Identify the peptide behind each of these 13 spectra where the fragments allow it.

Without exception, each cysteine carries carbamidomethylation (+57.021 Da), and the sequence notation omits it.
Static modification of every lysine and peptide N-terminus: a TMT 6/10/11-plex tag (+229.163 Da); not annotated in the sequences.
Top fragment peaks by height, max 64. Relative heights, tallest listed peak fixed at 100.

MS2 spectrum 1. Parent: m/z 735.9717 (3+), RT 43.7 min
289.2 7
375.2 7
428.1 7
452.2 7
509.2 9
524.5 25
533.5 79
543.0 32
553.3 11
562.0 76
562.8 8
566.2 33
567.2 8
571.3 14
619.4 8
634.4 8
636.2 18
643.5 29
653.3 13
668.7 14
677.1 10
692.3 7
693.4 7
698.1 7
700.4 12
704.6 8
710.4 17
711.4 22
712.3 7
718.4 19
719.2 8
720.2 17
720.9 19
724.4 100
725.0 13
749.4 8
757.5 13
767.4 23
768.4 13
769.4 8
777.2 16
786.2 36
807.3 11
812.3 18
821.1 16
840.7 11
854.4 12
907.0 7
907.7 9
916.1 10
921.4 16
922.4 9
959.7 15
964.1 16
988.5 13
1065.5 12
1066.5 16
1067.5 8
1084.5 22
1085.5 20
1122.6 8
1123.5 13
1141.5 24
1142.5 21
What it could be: no confident match

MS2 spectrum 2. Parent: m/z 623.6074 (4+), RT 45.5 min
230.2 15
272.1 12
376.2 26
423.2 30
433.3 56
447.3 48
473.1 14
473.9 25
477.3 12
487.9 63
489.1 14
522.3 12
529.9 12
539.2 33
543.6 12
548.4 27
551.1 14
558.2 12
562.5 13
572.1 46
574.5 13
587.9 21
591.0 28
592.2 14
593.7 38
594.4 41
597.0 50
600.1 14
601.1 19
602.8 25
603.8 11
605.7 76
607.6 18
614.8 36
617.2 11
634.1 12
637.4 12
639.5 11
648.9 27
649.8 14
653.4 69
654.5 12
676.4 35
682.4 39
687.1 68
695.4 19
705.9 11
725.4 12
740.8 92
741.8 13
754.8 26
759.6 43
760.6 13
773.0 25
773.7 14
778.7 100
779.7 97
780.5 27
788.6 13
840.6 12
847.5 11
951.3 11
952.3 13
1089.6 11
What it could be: {"KEEEPDKAVTEDGK": "95%"}
Mods: only the fixed ones; Calculated mass: 2490.3989 Da; Cleavages seen: 9 of 13; Protein match: Pre-mRNA-splicing factor ATP-dependent RNA helicase PRP16 (DHX38, Q92620); Position in protein: 483-496
Peak identities:
376.2	y1
423.2	b3 2+
433.3	y2
487.9	b4 2+
539.2	b8 3+
548.4	y3
572.1	b9 3+
593.7	b6 2+
605.7	b10 3+
648.9	b11 3+
653.4	y8 2+
687.1	b12 3+
759.6	y10 2+
778.7	y5

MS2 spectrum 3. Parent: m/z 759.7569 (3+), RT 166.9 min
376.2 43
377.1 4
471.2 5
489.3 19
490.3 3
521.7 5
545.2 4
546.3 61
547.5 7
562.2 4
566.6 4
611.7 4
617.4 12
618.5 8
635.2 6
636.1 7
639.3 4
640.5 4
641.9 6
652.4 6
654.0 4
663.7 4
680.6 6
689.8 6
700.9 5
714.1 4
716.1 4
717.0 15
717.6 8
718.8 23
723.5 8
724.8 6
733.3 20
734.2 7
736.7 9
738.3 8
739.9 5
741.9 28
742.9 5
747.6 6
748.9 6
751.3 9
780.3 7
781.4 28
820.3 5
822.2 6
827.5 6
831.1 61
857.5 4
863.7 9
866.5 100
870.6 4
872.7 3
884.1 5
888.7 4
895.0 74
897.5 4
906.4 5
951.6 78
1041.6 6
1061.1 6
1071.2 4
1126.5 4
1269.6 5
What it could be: {"GPEGNIMIDLYEVAGIK": "90%"}
Mods: only the fixed ones; Calculated mass: 2276.2492 Da; Cleavages seen: 8 of 16; Protein match: VPS10 domain-containing receptor SorCS1 (SORCS1, Q8WY21); Position in protein: 460-476
Peak identities:
376.2	y1
377.1	y1 13C
489.3	y2
490.3	y2 13C
546.3	y3
547.5	y3 13C
617.4	y4
717.0	b11 2+
781.4	b12 2+
827.5	y6-H2O
831.1	b13 2+
866.5	b14 2+
895.0	b15 2+
951.6	b16 2+
1041.6	b8
1269.6	b10

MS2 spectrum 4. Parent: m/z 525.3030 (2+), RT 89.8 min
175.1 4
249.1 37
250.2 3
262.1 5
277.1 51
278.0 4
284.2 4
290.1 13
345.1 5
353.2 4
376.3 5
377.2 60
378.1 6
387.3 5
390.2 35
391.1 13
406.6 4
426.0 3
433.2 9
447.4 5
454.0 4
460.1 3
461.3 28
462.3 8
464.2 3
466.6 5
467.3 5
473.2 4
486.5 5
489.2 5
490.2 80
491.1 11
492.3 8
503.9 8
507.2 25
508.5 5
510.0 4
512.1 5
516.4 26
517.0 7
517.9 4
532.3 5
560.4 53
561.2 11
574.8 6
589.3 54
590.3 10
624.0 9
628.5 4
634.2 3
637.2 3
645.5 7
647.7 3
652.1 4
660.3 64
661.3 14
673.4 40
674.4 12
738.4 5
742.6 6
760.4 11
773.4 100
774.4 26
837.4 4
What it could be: {"M(ox)VLAQSR": "75%", "something else": "25%"}
Peak identities:
175.1	y1
262.1	y2
377.2	b1
378.1	b1 13C
390.2	y3
461.3	y4
462.3	y4 13C
516.4	p-H2O 2+
589.3	b3
590.3	b3 13C
660.3	b4
661.3	b4 13C
673.4	y6
674.4	y6 13C
760.4	a5

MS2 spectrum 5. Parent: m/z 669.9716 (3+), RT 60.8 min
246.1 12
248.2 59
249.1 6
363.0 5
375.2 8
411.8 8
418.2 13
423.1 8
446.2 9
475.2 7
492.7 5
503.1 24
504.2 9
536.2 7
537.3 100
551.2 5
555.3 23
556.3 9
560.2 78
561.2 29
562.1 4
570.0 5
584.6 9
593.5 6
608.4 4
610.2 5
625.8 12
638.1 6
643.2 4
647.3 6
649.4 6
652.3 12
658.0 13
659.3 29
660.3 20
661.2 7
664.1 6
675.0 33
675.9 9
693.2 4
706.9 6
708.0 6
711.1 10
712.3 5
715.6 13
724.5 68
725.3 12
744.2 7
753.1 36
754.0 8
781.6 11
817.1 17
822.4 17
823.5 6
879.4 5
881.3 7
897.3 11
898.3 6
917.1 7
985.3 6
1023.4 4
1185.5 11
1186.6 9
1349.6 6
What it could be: unknown

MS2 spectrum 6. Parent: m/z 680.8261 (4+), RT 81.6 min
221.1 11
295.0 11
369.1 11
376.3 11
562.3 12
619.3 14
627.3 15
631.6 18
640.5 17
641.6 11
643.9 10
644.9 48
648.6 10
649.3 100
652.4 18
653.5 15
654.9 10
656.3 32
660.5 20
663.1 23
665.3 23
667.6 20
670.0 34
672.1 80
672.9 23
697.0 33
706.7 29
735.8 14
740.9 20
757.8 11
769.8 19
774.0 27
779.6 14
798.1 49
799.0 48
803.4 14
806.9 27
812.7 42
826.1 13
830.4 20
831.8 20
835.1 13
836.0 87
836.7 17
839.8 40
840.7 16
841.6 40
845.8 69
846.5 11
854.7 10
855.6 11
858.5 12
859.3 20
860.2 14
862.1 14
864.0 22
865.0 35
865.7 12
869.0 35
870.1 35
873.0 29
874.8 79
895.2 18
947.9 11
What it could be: no confident match

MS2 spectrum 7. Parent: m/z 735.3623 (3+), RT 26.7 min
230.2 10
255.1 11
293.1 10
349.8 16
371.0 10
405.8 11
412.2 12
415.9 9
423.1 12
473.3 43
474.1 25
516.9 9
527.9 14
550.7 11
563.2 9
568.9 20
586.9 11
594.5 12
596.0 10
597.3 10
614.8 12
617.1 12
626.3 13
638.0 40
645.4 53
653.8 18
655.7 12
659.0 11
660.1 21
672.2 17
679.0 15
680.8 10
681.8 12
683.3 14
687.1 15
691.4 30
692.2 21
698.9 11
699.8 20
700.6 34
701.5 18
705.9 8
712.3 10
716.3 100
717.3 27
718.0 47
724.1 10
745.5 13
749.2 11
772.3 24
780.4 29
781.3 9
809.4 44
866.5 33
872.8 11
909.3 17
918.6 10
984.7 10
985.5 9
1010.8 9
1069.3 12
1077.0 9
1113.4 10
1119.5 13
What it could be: unassigned

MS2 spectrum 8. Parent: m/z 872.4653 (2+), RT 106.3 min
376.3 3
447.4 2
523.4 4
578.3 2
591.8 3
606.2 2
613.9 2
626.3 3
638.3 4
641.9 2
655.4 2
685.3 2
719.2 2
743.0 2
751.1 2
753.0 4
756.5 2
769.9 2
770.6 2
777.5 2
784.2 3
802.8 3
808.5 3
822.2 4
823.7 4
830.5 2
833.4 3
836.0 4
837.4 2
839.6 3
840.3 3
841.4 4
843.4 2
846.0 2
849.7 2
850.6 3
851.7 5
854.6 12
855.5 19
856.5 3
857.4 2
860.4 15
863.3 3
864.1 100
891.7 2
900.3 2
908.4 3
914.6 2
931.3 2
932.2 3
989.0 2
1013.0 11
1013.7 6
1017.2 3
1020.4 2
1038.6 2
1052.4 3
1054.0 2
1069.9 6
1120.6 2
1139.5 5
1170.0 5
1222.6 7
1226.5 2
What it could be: no confident match

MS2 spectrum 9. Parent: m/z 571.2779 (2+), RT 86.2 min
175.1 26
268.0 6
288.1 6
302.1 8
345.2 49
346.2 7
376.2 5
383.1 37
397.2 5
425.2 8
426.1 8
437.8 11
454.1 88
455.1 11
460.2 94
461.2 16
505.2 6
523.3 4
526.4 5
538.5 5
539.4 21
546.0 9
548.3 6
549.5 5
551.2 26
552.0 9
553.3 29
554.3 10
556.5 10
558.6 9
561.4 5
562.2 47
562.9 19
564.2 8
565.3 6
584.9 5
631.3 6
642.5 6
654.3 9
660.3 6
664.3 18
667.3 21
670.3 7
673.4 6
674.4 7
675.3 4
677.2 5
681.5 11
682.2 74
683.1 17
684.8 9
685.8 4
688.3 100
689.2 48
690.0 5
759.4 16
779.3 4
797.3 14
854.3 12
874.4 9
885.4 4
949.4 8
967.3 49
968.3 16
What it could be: unknown

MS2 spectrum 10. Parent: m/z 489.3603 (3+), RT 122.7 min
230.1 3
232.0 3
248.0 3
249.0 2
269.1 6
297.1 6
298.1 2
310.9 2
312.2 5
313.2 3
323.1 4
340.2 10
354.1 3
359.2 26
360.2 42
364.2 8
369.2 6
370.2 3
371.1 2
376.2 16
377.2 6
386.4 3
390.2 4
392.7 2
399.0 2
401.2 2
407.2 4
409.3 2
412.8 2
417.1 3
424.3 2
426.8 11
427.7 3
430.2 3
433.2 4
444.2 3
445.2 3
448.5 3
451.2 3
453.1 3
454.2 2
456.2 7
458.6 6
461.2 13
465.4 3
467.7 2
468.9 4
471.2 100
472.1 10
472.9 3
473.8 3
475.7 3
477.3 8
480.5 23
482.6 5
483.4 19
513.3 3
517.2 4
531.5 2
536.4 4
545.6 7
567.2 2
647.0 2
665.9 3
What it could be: no reliable match

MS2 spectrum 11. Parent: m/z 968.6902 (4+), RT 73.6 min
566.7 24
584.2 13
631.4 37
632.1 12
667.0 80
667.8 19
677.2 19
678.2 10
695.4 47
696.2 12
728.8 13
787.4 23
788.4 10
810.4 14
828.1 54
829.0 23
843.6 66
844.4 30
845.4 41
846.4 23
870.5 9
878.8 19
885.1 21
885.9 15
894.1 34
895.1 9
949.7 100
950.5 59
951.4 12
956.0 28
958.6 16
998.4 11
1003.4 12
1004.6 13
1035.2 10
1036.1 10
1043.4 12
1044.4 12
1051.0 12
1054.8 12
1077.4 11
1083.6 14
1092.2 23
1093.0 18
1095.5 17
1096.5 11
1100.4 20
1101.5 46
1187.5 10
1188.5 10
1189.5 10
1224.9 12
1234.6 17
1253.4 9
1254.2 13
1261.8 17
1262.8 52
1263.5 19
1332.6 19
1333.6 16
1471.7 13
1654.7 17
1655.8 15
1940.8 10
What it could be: none found

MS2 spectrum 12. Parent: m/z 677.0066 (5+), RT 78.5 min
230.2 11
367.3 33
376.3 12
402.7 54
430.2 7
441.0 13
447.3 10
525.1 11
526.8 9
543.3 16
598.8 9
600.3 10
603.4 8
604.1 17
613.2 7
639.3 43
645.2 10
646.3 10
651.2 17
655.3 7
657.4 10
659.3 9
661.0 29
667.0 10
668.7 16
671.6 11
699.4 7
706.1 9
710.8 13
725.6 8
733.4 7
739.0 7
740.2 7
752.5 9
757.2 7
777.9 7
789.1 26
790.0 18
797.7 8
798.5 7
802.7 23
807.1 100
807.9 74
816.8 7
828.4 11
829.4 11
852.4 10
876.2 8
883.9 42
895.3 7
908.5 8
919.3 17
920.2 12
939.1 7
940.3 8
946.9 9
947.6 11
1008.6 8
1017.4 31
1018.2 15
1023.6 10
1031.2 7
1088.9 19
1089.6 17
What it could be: {"SLIGVEYKPVSATGAEDKDKK": "98%"}
Mods: only the fixed ones; Calculated mass: 3379.9941 Da; Cleavages seen: 14 of 20; Protein match: Bifunctional glutamate/proline--tRNA ligase (EPRS1, P07814); Position in protein: 944-964
Peak identities:
367.3	y2 2+
376.3	y1
430.2	b2
543.3	b3
600.3	b4
603.4	y4 2+
613.2	y11 3+
661.0	y5 2+
699.4	b5
725.6	y6 2+
733.4	y2
797.7	y14 3+
816.8	b11 2+
828.4	b6
883.9	b19 3+
919.3	y11 2+
1017.4	y13 2+
1031.2	b16 2+
1088.9	b17 2+

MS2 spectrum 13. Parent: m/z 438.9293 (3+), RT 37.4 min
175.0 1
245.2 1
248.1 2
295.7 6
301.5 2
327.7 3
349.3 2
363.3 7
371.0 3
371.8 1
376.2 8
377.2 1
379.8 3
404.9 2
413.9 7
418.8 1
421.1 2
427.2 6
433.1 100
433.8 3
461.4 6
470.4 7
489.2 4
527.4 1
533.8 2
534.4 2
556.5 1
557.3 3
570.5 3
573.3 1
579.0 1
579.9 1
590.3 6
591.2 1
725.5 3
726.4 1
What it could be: not identified

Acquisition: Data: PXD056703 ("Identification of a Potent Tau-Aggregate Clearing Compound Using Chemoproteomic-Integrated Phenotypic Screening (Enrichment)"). Biological source: Homo sapiens. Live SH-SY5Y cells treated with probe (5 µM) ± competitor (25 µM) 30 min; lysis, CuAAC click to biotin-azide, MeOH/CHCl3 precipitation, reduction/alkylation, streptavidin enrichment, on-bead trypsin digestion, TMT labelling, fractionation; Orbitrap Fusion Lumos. Proteolysis: trypsin. Spectra were acquired by CID fragmentation; the instrument was Orbitrap Fusion Lumos. MS2 resolution: low (0.5 m/z tolerance).